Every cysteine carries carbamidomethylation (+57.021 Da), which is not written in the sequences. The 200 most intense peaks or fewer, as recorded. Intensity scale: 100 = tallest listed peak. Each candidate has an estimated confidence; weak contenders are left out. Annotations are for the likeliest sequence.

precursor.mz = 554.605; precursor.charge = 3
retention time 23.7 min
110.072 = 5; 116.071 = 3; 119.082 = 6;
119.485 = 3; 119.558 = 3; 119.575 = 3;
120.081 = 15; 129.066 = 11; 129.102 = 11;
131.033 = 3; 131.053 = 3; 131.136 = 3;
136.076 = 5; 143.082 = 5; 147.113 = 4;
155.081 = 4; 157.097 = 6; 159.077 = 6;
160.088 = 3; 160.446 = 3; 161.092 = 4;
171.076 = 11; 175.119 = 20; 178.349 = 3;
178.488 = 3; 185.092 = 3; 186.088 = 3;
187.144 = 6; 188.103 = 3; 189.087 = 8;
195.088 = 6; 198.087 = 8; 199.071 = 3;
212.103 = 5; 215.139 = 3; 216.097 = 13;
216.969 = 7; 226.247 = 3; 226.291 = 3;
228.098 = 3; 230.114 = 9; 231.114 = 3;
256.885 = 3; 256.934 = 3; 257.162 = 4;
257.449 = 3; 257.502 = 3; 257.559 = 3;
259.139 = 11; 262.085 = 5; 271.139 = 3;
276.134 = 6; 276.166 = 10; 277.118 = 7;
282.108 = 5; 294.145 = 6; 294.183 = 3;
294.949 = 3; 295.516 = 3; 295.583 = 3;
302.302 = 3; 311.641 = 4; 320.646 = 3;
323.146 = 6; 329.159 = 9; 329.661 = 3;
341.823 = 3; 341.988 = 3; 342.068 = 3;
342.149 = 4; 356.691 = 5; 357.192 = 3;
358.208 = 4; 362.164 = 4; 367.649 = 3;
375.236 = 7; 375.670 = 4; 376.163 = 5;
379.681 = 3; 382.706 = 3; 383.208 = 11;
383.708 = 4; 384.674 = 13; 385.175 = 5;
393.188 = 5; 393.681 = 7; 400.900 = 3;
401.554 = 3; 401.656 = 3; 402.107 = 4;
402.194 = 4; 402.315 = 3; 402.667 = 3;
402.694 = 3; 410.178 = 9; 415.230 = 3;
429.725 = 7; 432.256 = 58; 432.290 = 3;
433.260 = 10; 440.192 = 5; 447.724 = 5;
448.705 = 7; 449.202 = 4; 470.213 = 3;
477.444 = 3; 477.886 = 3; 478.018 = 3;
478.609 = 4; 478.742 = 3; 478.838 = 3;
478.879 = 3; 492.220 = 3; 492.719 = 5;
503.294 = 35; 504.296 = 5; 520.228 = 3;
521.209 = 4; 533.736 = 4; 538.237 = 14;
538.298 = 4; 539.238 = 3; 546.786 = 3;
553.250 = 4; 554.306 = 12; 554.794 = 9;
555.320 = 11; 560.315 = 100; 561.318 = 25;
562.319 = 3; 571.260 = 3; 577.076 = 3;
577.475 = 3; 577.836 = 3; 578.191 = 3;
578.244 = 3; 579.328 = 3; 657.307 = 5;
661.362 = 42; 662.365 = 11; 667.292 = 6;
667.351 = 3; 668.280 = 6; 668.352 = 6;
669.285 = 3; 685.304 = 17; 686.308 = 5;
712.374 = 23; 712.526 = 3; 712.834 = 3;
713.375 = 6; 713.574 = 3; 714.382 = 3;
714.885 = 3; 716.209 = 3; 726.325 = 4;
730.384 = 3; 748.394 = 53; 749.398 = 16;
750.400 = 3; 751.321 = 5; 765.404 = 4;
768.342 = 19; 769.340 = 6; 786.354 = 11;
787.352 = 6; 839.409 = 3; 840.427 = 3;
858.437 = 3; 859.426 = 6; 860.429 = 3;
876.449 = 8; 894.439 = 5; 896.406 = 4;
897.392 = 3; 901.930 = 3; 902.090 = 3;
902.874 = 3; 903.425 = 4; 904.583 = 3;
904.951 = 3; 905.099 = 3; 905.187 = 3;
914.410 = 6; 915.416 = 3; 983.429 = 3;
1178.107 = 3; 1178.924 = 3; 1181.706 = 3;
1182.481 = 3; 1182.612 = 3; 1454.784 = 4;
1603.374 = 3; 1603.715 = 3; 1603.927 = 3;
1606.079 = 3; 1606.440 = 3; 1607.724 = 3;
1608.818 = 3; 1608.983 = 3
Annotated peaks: 110.072 is Imm-H; 120.081 is Imm-F; 129.066 is internal GA; 129.102 is internal GV-28; 157.097 is internal GV; 159.077 is internal TG; 161.092 is internal ST-28; 171.076 is internal ST-18; 175.119 is y1; 186.088 is internal GAG; 188.103 is a2; 189.087 is internal ST; 195.088 is internal GH; 198.087 is b2-18; 199.071 is b2-17; 212.103 is internal TQ-18; 216.097 is b2; 230.114 is internal TQ; 259.139 is y2-17; 276.134 is internal QF; 276.166 is y2; 323.146 is internal GHQ; 358.208 is y3-17; 375.236 is y3; 384.674 is b7-18(2+); 385.175 is b7-18(2+) iso1; 393.681 is b7(2+); 410.178 is b4; 415.230 is y4-17; 429.725 is y9-18(2+); 432.256 is y4; 433.260 is y4 iso1; 448.705 is b8-18(2+); 470.213 is internal GHQF; 492.220 is b9-18(2+); 503.294 is y5; 504.296 is y5 iso1; 520.228 is b5-18; 521.209 is b5-17; 538.237 is b5; 539.238 is b5 iso1; 560.315 is y6; 561.318 is y6 iso1; 562.319 is y6 iso2; 571.260 is b11-18(2+); 657.307 is a6; 661.362 is y7; 662.365 is y7 iso1; 667.292 is b6-18; 668.280 is b6-17; 669.285 is b6-17 iso1; 685.304 is b6; 686.308 is b6 iso1; 730.384 is y8-18; 748.394 is y8; 749.398 is y8 iso1; 750.400 is y8 iso2; 768.342 is b7-18; 769.340 is b7-18 iso1; 786.354 is b7; 787.352 is b7 iso1; 858.437 is y9-18; 859.426 is y9-17; 860.429 is y9-17 iso1; 876.449 is y9; 896.406 is b8-18; 897.392 is b8-17; 914.410 is b8; 915.416 is b8 iso1; 983.429 is b9-18
ID: TNGHQFTQSTGAGVTR
Certainty: 99%
Molecular formula: C68H108N24O25; Bond coverage: 13 of 15; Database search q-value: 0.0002; Protein's organism: Phaffia rhodozyma; Observed mass: 1660.793 Da; Residues the ladder does not order: T1-N2, G3-H4

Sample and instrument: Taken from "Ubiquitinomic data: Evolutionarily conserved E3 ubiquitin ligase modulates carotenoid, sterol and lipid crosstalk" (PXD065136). The biological source of the sample is Phaffia rhodozyma. The study asks how the E3 ubiquitin ligase PTR1 regulates carotenoid, sterol and lipid metabolism in the astaxanthin-producing yeast Xanthophyllomyces dendrorhous. Ubiquitinated peptides from wild-type strain CBS 6938 cells were compared with those from a PTR1-disrupted mutant. Experimental condition: strain: CBS 6938; genotype: wild type; material: cells; time: 12 h culture; extract: K-ε-GG ubiquitin remnant peptide enrichment. Digestion protease: trypsin. Mass spectrometer: Q Exactive HF-X. Fragmentation method: HCD.